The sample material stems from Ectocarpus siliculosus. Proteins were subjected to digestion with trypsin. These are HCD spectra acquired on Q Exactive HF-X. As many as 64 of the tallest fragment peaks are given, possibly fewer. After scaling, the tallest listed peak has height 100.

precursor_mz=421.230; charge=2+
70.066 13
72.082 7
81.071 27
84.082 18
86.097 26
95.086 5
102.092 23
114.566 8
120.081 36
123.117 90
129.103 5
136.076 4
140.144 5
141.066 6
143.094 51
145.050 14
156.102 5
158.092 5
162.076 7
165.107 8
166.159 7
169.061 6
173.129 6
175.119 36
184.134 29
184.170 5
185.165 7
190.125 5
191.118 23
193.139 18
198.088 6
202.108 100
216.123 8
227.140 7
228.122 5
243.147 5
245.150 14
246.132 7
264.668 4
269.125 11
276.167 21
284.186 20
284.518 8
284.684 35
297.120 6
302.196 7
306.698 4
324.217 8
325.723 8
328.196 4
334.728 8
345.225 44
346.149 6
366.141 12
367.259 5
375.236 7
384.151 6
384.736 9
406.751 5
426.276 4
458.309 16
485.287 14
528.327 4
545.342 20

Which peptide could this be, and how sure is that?
(-17.03)-QGGASLGLR
Probability correct: 0.99

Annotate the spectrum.
175.119 y1, 345.225 y3, 458.309 y4, 545.342 y5, 169.061 b2, 297.120 b4, 384.151 b5, 158.092 y1-NH3, 328.196 y3-NH3, 366.141 b5-H2O, 141.066 a2, 198.088 a3, 269.125 a4, 86.097 imm. L/I